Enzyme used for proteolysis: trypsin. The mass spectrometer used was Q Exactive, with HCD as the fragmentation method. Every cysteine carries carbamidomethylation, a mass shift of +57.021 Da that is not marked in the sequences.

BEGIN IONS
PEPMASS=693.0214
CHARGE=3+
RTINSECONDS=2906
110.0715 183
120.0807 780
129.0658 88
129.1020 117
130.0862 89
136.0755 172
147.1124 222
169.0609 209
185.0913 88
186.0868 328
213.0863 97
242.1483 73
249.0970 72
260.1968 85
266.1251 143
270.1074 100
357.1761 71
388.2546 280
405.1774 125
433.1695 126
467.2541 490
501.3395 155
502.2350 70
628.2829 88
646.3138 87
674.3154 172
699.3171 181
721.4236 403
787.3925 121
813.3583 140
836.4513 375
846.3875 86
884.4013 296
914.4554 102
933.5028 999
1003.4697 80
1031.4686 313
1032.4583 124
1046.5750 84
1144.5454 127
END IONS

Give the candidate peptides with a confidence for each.
GQFQSHQAFLPDGYLGALK, 99%

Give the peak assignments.
immonium H 110.0715, immonium F 120.0807, internal GA 129.0658, y1-H2O 129.1020, y1-NH3 130.0862, immonium Y 136.0755, y1 147.1124, b2-NH3 169.0609, internal PD-CO 185.0913, b2 186.0868, internal PD 213.0863, internal LGA 242.1483, y2 260.1968, internal HQ 266.1251, internal PDG 270.1074, y4 388.2546, internal PDGY 433.1695, y9^2 467.2541, y5 501.3395, y7 721.4236, b7 813.3583, y8 836.4513, b8 884.4013, y9 933.5028, a9 1003.4697, b9 1031.4686, b10 1144.5454

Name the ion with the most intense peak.
m/z 933.5028: y9, the last 9 residues (PDGYLGALK), charge 1+.

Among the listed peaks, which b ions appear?
b2, b7, b8, b9 and b10.